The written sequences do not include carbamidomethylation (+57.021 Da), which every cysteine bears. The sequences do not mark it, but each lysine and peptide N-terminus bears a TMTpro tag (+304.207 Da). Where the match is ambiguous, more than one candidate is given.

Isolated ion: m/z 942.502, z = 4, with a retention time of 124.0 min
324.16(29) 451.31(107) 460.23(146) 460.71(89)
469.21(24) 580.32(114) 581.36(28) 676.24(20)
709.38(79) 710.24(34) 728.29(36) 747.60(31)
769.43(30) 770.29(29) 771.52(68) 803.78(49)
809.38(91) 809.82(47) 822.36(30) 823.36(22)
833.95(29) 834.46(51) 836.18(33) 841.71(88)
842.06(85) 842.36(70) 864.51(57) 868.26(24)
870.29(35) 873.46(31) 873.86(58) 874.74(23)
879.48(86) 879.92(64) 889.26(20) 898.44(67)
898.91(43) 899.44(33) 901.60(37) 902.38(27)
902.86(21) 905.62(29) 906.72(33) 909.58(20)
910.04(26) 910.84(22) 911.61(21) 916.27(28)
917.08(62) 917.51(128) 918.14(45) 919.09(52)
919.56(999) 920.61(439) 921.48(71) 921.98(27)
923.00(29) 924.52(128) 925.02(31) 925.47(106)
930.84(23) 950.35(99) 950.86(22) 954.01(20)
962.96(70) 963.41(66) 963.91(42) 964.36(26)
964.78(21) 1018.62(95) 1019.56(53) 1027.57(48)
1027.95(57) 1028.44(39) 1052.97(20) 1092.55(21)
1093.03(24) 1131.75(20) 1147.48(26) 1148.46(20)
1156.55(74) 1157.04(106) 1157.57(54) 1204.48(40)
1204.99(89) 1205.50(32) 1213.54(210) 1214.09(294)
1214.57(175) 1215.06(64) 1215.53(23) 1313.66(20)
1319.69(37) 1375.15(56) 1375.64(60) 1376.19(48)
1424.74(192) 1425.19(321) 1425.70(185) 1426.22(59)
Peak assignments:
451.31 y1
580.32 y2
709.38 y3
919.56 y5
460.23 y5²⁺
1018.62 y6
1131.75 y7
921.98 y13²⁺
747.60 b4
1027.57 b12²⁺
1157.04 b14²⁺
1213.54 b15²⁺
1375.15 b18²⁺
1425.19 b19²⁺
1204.99 b15-H2O²⁺ or b15-NH3²⁺
581.36 y2 M+1
710.24 y3 M+1
920.61 y5 M+1
1019.56 y6 M+1
Shortlist: {"LTEVQDDKEEEEEENPLLVPLEEK": "99%"}
Intensity explained: 41% | Bonds covered: 11 of 23 | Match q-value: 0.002 | Protein's organism: Homo sapiens | Neutral mass: 3765.979 Da | Residues the ladder does not order: L1-V4, Q5-E11, P16-L17, P20-L21

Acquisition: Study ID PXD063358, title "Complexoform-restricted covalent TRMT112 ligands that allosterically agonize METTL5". The biological material was derived from Homo sapiens. The sample: strain: Ramos; material: cells; extract: streptavidin enrichment of probe-labelled proteins (protein-directed ABPP); method: TMT multiplex, MS3, Orbitrap; multiplexed conditions: DMSO or competitors FWG-1A, FWG-1B, FWG-2A, FWG-2B (50 µM, 3 h) followed by alkyne probes FWG-3A, FWG-3B, FWG-4A, FWG-4B (10 µM, 1 h); fraction: 04. Proteolytic enzyme: trypsin. The spectra were recorded with CID fragmentation. MS2 resolution: low (0.5 m/z tolerance).